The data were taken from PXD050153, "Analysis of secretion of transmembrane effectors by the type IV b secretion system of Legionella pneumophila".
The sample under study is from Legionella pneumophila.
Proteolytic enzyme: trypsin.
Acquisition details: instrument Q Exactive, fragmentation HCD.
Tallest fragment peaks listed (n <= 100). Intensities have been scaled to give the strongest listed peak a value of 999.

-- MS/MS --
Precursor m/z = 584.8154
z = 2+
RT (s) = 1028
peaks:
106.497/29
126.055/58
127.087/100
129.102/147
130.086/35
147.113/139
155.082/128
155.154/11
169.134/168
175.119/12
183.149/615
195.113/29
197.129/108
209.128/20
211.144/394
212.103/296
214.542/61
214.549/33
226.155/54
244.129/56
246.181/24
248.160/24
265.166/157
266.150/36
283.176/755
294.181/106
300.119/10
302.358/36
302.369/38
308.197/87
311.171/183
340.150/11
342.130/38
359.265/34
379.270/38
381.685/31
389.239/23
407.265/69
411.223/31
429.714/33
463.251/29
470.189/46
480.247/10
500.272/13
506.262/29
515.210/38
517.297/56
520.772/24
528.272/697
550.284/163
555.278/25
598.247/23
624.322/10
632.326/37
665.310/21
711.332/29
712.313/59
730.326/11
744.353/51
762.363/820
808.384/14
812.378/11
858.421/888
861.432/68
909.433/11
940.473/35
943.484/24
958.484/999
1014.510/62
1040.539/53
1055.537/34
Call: LPPVPDSSQTK
Confidence in the match: almost certain, 99%
Modifications: none
Elemental formula: C51H85N13O18
Calculated mass: 1167.6136 Da
Precursor mass error: +2.3 ppm
Matched intensity: 58%
Backbone bonds with an ion: 9 of 10
Residues the ladder does not order: S8-Q9
Matched peaks: y1-18 129.10, y1-17 130.09, y1 147.11, internal-PV-28 169.13, a2 183.15, internal-PP 195.11, internal-PV 197.13, b2 211.14, y2 248.16, internal-PPV 294.18, internal-PDS 300.12, b3 308.20, a4 379.27, y7^2 381.69, b4 407.27, y4 463.25, internal-PPVPD 506.26, internal-PDSSQ 515.21, y10^2 528.27, y5 550.28, y6 665.31, y7-18 744.35, y7 762.36, y8 861.43, y9-18 940.47, y9 958.48, y10 1055.54